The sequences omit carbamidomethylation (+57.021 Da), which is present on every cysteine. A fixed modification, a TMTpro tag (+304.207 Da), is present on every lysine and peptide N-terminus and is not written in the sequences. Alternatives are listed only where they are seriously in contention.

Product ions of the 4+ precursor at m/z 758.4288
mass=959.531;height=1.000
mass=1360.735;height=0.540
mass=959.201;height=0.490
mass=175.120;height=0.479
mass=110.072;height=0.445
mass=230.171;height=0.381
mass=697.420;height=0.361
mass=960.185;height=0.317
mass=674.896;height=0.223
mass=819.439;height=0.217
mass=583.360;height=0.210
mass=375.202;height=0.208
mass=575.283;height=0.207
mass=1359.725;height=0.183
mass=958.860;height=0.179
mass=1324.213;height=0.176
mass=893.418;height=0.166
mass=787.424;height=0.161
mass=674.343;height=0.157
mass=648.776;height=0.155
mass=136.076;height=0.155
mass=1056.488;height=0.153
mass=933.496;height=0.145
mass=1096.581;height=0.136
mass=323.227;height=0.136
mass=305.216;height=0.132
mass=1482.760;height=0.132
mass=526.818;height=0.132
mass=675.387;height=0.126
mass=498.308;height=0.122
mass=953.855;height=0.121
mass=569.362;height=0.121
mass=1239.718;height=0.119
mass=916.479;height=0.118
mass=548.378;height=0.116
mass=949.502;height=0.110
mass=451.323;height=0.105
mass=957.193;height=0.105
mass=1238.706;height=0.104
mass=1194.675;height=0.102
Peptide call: KEEGIIDSSDKEIVAEAER - firm
Theoretical neutral mass: 3029.6702 Da
Precursor error: +5.2 ppm
Matched intensity: 31%
Backbone bonds with an ion: 10 of 18
Protein's organism: Mus musculus
Residues whose order the peaks leave open: K1-E3, I6-D7, S8-D10, E12-I13, A15-E16, A17-E18
Assigned peaks:
mz,ion
175.120,y1
305.216,cleaved tag
375.202,y3
498.308,b3^2
526.818,b4^2
575.283,y5
583.360,b5^2
674.343,y6
674.896,y9^2
697.420,b7^2
819.439,y12^2
916.479,y8
933.496,y14^2

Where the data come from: Sampled organism(s): Mus musculus. Conditions of this sample: material: medial prefrontal cortex. enzyme=trypsin. Acquired on Orbitrap Fusion Lumos.